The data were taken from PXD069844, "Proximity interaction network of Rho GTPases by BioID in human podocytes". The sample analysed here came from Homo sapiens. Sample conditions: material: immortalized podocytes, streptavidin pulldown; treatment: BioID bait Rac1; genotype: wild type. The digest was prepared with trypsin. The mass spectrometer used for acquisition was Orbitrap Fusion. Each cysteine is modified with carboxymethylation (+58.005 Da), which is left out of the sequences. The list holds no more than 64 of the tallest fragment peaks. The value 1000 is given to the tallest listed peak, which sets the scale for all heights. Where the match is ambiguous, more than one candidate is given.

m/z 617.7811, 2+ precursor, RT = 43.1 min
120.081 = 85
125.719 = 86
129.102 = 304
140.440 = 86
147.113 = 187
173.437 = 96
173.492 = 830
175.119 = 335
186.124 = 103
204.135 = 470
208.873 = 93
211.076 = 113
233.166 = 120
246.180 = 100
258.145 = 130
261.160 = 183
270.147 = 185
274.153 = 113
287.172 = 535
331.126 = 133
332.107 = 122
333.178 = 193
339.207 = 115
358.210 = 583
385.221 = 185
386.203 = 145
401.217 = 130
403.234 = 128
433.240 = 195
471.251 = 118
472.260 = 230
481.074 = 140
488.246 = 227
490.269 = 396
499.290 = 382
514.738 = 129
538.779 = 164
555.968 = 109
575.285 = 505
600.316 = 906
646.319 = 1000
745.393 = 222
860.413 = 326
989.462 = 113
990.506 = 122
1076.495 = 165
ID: ASSEDVASSPER, confident, 99%
Explained intensity: 28% | Cleavages seen: 9 of 11 | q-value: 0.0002 | Protein: Leucine-rich melanocyte differentiation-associated protein (LRMDA, Q9H2I8) | Location: 145-156 | Organism: Homo sapiens | Stretches of unproven order: A1-S2, P10-E11
What each peak is: 175.119 y1 +R | 401.217 y3 +PE | 488.246 y4 +S | 575.285 y5 +S | 646.319 y6 +A | 745.393 y7 +V | 860.413 y8 +D | 989.462 y9 +E | 1076.495 y10 +S | 258.145 int(VAS)